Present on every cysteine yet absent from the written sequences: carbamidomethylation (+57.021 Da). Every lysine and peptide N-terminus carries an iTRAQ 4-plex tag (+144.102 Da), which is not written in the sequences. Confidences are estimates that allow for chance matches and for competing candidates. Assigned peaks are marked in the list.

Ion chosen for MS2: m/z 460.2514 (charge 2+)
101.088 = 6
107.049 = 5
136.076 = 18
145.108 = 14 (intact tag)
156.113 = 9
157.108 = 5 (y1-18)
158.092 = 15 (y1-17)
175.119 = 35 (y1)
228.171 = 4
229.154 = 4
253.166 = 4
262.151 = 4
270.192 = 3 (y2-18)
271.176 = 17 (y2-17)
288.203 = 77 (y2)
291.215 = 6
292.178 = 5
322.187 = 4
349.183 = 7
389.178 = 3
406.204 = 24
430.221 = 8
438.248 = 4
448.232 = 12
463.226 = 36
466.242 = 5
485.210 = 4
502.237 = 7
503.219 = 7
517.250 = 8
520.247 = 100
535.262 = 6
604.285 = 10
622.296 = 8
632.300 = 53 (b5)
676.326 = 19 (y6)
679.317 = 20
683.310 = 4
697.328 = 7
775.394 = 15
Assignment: VSEGDLR 95%
Formula: C35[13C]3H66N11[15N]O14 | Matched intensity: 40% | Bond coverage: 3 of 6 | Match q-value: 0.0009 | Protein: Replication factor C subunit 4 (RFC4, P35249) | Residues: 233-239 | Species: Homo sapiens | Measured neutral mass: 918.488 Da

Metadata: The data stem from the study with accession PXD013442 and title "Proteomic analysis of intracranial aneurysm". Sample species: Homo sapiens. Recorded for this sample: material: brain vessel tissue; groups in itraq mix: control and three intracranial aneurysm subgroups (pooled). The proteins underwent trypsin digestion. Instrument and fragmentation method: LTQ Orbitrap, HCD.